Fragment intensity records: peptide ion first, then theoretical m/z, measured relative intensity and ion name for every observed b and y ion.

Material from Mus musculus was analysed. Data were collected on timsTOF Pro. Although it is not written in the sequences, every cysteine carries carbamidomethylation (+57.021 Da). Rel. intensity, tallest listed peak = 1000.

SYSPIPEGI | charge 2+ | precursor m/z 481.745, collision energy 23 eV
```
415.219	1000 "y4"
435.187	427 "b4"
528.303	219 "y5"
548.271	625 "b5"
625.356	469 "y6"
645.324	531 "b6"
712.388	740 "y7"
774.367	198 "b7"
831.388	490 "b8"
875.451	583 "y8"
```

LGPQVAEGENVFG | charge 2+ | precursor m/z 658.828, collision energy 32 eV
```
495.293	707 "b5"
566.330	1000 "b6"
695.372	787 "b7"
752.394	400 "b8"
881.436	573 "b9"
995.479	760 "b10"
1094.548	707 "b11"
```

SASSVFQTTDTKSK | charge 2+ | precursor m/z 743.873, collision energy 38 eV
```
333.140	381 "b4"
432.209	929 "b5"
463.287	690 "y4"
578.314	548 "y5"
579.277	762 "b6"
679.362	107 "y6"
780.410	595 "y7"
908.468	655 "y8"
909.431	1000 "b9"
1024.458	536 "b10"
1055.537	524 "y9"
```

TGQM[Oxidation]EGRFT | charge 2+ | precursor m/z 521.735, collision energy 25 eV
```
423.235	597 "y3"
434.170	1000 "b4"
480.257	705 "y4"
563.213	329 "b5"
609.299	678 "y5"
620.234	154 "b6"
756.334	751 "y6"
776.336	671 "b7"
884.393	141 "y7"
923.404	342 "b8"
941.415	416 "y8"
```

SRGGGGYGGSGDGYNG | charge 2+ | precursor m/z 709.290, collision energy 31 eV
```
353.146	1000 "y3"
582.215	837 "y6"
635.290	462 "b7"
669.247	900 "y7"
692.311	950 "b8"
726.269	638 "y8"
749.333	400 "b9"
783.290	112 "y9"
836.365	112 "b10"
893.386	862 "b11"
946.354	413 "y10"
1008.413	488 "b12"
1065.434	438 "b13"
```

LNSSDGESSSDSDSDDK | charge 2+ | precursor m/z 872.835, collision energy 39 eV
```
402.198	973 "b4"
517.225	1000 "b5"
579.226	699 "y5"
666.258	699 "y6"
703.289	644 "b7"
781.285	753 "y7"
868.317	452 "y8"
955.349	753 "y9"
1042.381	301 "y10"
```

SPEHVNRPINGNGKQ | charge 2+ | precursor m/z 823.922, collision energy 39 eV
```
314.135	857 "b3"
332.193	609 "y3"
446.236	316 "y4"
451.194	1000 "b4"
503.257	624 "y5"
550.262	542 "b5"
617.300	451 "y6"
664.305	361 "b6"
730.384	338 "y7"
820.406	376 "b7"
827.437	579 "y8"
917.459	496 "b8"
983.538	75 "y9"
1030.543	301 "b9"
1097.581	519 "y10"
```

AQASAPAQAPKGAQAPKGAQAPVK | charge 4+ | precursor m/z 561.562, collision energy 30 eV
```
343.234	368 "y3"
399.745	1000 "y8 2+"
414.271	152 "y4"
448.272	696 "y9 2+"
483.790	456 "y10 2+"
511.275	432 "b11 2+"
526.262	392 "b6"
539.786	696 "b12 2+"
547.819	752 "y11 2+"
583.338	744 "y12 2+"
597.299	504 "b7"
611.849	656 "y13 2+"
613.367	264 "y6"
670.388	544 "y7"
675.896	400 "y14 2+"
724.423	968 "y15 2+"
725.358	320 "b8"
759.941	600 "y16 2+"
798.483	424 "y8"
815.937	328 "b18 2+"
823.970	808 "y17 2+"
851.455	424 "b19 2+"
859.489	376 "y18 2+"
895.536	680 "y9"
908.015	728 "y19 2+"
915.484	392 "b20 2+"
943.534	320 "y20 2+"
966.573	632 "y10"
987.050	176 "y21 2+"
1078.564	504 "b12"
1094.632	72 "y11"
```

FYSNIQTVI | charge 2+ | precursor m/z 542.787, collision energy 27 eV
```
311.139	156 "b2"
332.218	705 "y3"
460.277	500 "y4"
512.214	582 "b4"
625.298	1000 "b5"
753.357	582 "b6"
774.436	451 "y7"
854.404	590 "b7"
953.473	402 "b8"
```

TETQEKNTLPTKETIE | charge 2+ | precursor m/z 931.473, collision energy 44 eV
```
362.192	372 "y3"
460.204	297 "b4"
491.235	582 "y4"
589.246	291 "b5"
619.330	576 "y5"
717.341	634 "b6"
720.377	796 "y6"
817.430	1000 "y7"
831.384	512 "b7"
930.514	180 "y8"
932.432	256 "b8"
1031.562	157 "y9"
1045.516	901 "b9"
```

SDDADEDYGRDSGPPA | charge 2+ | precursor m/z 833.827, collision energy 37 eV
```
318.093	423 "b3"
341.182	658 "y4"
389.130	487 "b4"
428.214	541 "y5"
504.157	514 "b5"
543.241	270 "y6"
699.342	189 "y7"
748.227	459 "b7"
756.363	658 "y8"
911.290	279 "b8"
919.427	90 "y9"
1034.454	1000 "y10"
```

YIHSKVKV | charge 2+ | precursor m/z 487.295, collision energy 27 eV
```
345.250	323 "y3"
414.214	719 "b3"
473.345	854 "y4"
501.246	812 "b4"
560.377	958 "y5"
629.341	448 "b5"
697.436	1000 "y6"
728.409	844 "b6"
810.520	490 "y7"
856.504	458 "b7"
```